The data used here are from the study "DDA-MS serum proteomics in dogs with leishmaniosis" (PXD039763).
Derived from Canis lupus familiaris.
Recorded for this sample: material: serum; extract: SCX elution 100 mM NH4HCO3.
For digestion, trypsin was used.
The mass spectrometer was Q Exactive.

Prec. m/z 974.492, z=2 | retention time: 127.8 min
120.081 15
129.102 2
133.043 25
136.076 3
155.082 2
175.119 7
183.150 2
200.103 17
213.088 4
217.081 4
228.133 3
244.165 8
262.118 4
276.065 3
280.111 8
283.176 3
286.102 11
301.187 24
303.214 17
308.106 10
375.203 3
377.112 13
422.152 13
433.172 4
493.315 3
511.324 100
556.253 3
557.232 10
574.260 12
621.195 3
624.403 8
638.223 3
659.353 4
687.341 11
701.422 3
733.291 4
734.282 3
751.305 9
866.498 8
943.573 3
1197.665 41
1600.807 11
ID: TDC(cam)FNLPSFGNAIPIGPK
Est. probability: 0.99
Molecular formula: C88H134N22O26S
Calculated mass: 1946.9560 Da
Bonds covered: 9 of 17
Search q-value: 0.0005
From protein: Complement factor H (CFH, A0A8C0S2A6)
Protein positions: 992-1009
Protein's organism: Canis lupus
Neutral mass: 1946.969 Da
Ions assigned: 120.08 -> imm(F), 129.10 -> y1-H2O, 133.04 -> imm(C(cam)), 155.08 -> internal GP, 217.08 -> b2, 228.13 -> internal NL, 244.17 -> y2, 262.12 -> internal FN, 276.07 -> internal DC(cam), 280.11 -> internal C(cam)F-CO, 283.18 -> y3-H2O, 301.19 -> y3, 308.11 -> internal C(cam)F, 375.20 -> internal FNL, 377.11 -> b3, 422.15 -> internal C(cam)FN, 511.32 -> y5, 574.26 -> internal PSFGNA, 621.20 -> b5-NH3, 624.40 -> y6, 638.22 -> b5, 733.29 -> b6-H2O, 734.28 -> b6-NH3, 751.31 -> b6, 866.50 -> y9, 1197.67 -> y12